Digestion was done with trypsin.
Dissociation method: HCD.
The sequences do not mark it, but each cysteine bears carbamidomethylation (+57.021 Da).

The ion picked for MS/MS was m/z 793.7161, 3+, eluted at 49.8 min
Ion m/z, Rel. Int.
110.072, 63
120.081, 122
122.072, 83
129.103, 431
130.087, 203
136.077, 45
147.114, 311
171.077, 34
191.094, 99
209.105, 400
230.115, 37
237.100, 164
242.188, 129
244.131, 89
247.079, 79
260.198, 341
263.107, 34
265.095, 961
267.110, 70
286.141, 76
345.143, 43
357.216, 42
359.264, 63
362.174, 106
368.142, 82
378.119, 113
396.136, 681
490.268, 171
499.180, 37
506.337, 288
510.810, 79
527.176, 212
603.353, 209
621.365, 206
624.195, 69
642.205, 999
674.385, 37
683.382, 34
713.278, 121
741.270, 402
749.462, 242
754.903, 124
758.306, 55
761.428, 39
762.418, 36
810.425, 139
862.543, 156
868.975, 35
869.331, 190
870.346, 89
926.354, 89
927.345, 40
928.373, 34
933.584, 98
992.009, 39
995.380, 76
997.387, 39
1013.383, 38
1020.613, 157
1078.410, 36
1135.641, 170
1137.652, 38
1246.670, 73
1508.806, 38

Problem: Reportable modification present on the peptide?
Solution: Yes, the following: acetylation on the N-terminus.

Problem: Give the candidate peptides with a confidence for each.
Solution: (ac)-SHMMDVQGSTQDSAIKDFVLK
P(correct): 0.99
Competing matches: none in contention

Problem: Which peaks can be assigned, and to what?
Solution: 110.072 immonium H; 120.081 immonium F; 129.103 y(1)-18; 130.087 y(1)-17; 147.114 y(1); 230.115 internal-TQ; 242.188 y(2)-18; 244.131 internal-KD; 260.198 y(2); 267.110 b(2); 345.143 internal-TQD; 357.216 internal-IKD; 359.264 y(3); 362.174 internal-DFV; 378.119 internal-MMD; 490.268 internal-KDFV; 506.337 y(4); 510.810 y(9)(2+); 603.353 y(5)-18; 621.365 y(5); 749.462 y(6); 754.903 y(14)(2+); 810.425 y(15)-17(2+); 862.543 y(7); 928.373 b(8); 933.584 y(8); 997.387 b(9)-18; 1020.613 y(9); 1135.641 y(10); 1246.670 y(11)-17; 1508.806 y(14)